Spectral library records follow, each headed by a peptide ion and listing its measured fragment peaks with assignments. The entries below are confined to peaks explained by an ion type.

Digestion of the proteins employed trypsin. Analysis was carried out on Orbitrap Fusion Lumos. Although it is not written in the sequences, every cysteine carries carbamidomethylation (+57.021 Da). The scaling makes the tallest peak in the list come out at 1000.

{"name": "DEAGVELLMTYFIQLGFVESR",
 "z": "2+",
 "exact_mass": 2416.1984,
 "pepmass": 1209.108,
 "masses": [120.08,175.12,245.08,262.15,316.11,373.13,694.35,714.33,935.49,1195.63,1459.74,1590.80],
 "heights": [440,436,346,444,357,386,570,470,384,944,418,1000],
 "ann": ["Imm-F","y1","b2","y2","b3","b4","y6","b7","y8","y10","y12","y13"]}
Confidence in the match: confident

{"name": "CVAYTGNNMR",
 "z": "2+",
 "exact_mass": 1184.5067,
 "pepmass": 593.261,
 "masses": [133.04,136.08,175.12,232.11,260.11,306.16,313.13,331.14,403.18,517.22,534.25,574.24,591.27,675.29,692.31,855.38,908.40,909.39,926.41,1025.48],
 "heights": [69,34,40,820,293,14,11,197,11,11,13,11,168,13,322,388,27,45,1000,47],
 "ann": ["a1","Imm-Y","y1","a2","b2","y2","b3-H2O","b3","y3-NH3","y4-NH3","y4","y5-NH3","y5","y6-NH3","y6","y7","y8-H2O","y8-NH3","y8","y9"]}
Confidence in the match: confident

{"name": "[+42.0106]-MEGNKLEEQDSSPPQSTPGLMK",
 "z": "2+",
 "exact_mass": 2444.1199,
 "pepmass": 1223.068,
 "masses": [104.05,129.10,130.09,147.11,155.08,174.06,226.12,243.14,268.16,278.15,283.11,301.11,303.10,323.17,360.12,391.24,399.20,410.20,448.26,511.25,545.31,646.36,697.32,715.34,733.38,844.39,861.46,958.50,973.43,1037.54,1055.55,1216.52,1229.60,1372.57],
 "heights": [22,152,26,82,76,89,156,60,162,136,69,85,97,126,68,53,59,57,48,130,1000,118,250,249,96,115,45,123,46,52,910,123,60,56],
 "ann": ["Imm-M","y1-H2O","y1-NH3","y1","int PG","b1","int PQ","int NK","int PGL","y2","int EGN-H2O","int EGN","b2","int PPQ","b3","y3","int PGLM","int SPPQ","y4","int PPQST","y5","y6","b6-H2O","b6","y7","b7","y8","y9","b8","y10-H2O","y10","b10","y12","b12-H2O"]}
Confidence in the match: confident

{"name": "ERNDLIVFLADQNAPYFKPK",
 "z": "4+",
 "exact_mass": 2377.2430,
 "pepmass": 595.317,
 "masses": [101.07,102.05,120.08,129.10,136.08,147.11,169.10,199.18,219.15,226.15,227.18,229.12,233.16,244.09,244.17,247.14,261.12,261.16,276.17,315.13,372.26,408.19,429.17,515.22,519.33,536.29,604.31,628.30,696.37,713.40,741.39,779.45,812.46,819.43,840.46,850.48,987.52,1190.57,1207.61,1278.65,1538.79],
 "heights": [55,52,469,118,48,47,83,81,126,51,58,64,166,116,295,132,92,114,86,41,92,88,76,593,43,244,53,1000,228,135,884,648,72,92,348,119,195,165,102,389,476],
 "ann": ["Imm-Q","a1","Imm-F","y1-H2O","Imm-Y","y1","int AP","int LI-CO","int VF-CO","y2-H2O","int LI","int DL","int FL-CO","int DQ","y2","int VF","int PY","int FL","int FK","int ADQ","y3","int PYF","int ADQN","b4","y4","int PYFK","y10++","b5","y12++","a6","b6","y6","a7","y14++","b7","y7","b8","y10-NH3","y10","y11","y13"]}
Confidence in the match: confident